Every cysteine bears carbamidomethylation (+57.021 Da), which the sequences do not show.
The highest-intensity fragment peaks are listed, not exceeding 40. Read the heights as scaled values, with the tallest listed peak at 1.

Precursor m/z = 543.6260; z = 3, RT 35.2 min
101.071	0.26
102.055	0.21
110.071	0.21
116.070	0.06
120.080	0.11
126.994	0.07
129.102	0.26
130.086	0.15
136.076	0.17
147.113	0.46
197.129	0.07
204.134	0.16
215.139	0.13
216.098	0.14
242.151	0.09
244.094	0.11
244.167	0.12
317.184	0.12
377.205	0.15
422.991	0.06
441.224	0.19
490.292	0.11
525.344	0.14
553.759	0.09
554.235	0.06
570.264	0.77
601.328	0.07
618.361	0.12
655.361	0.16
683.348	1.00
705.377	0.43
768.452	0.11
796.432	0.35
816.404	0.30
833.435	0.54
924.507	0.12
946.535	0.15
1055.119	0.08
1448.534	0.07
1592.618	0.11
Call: [+42.0106]-RNQELLQSQLTEK
Conf.: near certain
Elemental formula: C68H117N21O25
Calculated mass: 1627.8529 Da
Matched intensity: 74%
Bond coverage: 8 of 12
Stretches of unproven order: R1-Q3, S8-Q9, T11-E12
Peak identities: 683.35 (b5) | 570.26 (b4) | 833.44 (y7) | 147.11 (y1) | 705.38 (y6) | 796.43 (b6) | 816.40 (y7-NH3) | 101.07 (Imm-Q) | 129.10 (y1-H2O) | 102.06 (Imm-E) | 441.22 (b3) | 946.54 (y8) | 377.21 (y3) | 130.09 (y1-NH3) | 216.10 (internal QS) | 215.14 (internal LT) | 924.51 (b7) | 490.29 (y4) | 242.15 (internal LQ) | 197.13 (internal LT-H2O) | 601.33 (y5-NH3)

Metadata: The sample was prepared from Homo sapiens. Digested with trypsin. Peptide fragmentation: HCD.